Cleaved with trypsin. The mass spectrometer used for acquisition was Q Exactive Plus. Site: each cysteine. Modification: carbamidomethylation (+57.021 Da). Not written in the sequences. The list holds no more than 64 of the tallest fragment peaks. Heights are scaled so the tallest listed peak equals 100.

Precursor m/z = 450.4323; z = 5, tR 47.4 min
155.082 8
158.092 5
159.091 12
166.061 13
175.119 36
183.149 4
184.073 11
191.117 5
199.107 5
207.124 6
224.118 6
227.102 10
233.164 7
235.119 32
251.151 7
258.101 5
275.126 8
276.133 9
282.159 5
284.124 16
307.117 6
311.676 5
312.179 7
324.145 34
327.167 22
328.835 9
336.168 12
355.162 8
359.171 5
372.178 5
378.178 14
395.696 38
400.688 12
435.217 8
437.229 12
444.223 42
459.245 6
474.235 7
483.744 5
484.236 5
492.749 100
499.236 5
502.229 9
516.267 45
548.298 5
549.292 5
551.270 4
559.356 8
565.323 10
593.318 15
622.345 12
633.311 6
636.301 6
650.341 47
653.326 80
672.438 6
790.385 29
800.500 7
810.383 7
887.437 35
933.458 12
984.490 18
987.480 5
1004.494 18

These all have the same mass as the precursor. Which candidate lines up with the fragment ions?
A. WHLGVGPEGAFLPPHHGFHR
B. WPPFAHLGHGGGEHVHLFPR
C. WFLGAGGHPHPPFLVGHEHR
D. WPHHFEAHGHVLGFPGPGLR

A, that is, WHLGVGPEGAFLPPHHGFHR.

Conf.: confident
Explained peaks:
- y1, 175.12
- y2, 312.18
- y3, 459.25
- y4, 516.27
- y5, 653.33
- y5 2+, 327.17
- y6, 790.39
- y6 2+, 395.70
- y7, 887.44
- y7 2+, 444.22
- y8, 984.49
- y8 2+, 492.75
- y8 3+, 328.84
- y9 2+, 549.29
- b2, 324.15
- b3, 437.23
- b5, 593.32
- b6, 650.34
- b9, 933.46
- b10, 1004.49
- y1-NH3, 158.09
- y4-NH3, 499.24
- y5-NH3, 636.30
- y8-NH3 2+, 484.24
- a5, 565.32
- a6, 622.35
- internal-GP, 155.08
- internal-PE-CO, 199.11
- internal-PH-CO, 207.12
- internal-PE, 227.10
- internal-PH, 235.12
- internal-HL, 251.15
- internal-HH, 275.13
- internal-GAF, 276.13
- internal-GPE, 284.12
- internal-PEGA, 355.16
- internal-PHH, 372.18
- internal-PEGAF, 502.23
- imm W, 159.09